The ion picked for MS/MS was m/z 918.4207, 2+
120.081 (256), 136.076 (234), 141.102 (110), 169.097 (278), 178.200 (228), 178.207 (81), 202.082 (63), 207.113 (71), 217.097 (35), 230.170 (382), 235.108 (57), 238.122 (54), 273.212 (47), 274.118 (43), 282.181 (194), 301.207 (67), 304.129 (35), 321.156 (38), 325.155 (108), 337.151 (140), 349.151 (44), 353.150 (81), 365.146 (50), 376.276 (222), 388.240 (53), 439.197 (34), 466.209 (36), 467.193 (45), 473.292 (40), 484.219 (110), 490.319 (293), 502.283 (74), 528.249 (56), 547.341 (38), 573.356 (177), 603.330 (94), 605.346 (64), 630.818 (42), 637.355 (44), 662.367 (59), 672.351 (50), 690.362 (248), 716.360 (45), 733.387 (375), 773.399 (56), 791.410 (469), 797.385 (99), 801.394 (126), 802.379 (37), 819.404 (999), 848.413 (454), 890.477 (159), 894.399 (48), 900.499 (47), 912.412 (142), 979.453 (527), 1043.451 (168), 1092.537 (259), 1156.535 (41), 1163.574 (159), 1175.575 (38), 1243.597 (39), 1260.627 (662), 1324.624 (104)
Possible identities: {"FSGGYPALMDC(+57.02)M(+15.99)NK(+229.16)": "99%"}
PTMs: carbamidomethylation on C11, oxidation on M12 and a TMT 6/10/11-plex tag on K14
Elemental formula: C76[13C]4H123N18[15N]O24S3
Calculated monoisotopic mass: 1834.8255 Da
Bonds covered: 10 of 13
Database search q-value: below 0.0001
Protein: Protein NipSnap homolog 1 (Nipsnap1, O55125)
Position in protein: 128-141
Residues whose order the peaks leave open: F1-S2, P6-A7
What each peak is:
120.081,imm(F)
136.076,imm(Y)
202.082,SGG internal
207.113,a2
217.097,b2-18
230.170,intact tag
235.108,b2
274.118,b3-18
282.181,PAL internal
321.156,a4
349.151,b4
365.146,SGGY internal
376.276,y1
473.292,y2-17
490.319,y2
528.249,PALMD internal
573.356,y3-64
637.355,y3
733.387,y4-64
797.385,y4
848.413,y5-64
894.399,y5-18
912.412,y5
979.453,y6-64
1043.451,y6
1092.537,y7-64
1156.535,y7
1163.574,y8-64
1260.627,y9-64
1324.624,y9

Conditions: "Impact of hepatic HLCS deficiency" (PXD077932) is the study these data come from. The sample derives from Mus musculus. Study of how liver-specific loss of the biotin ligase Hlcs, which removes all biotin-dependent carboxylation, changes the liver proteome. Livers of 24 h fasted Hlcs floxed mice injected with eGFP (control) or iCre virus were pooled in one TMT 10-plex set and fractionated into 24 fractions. The sample: run type: fraction series; material: liver; genotype: Hlcs floxed; time: 24 h fasted; tmt mix: eGFP-injected control and iCre-injected Hlcs liver knockout; fraction: 13. The peptides come from proteins digested with trypsin. Setup: Orbitrap Fusion Lumos, HCD.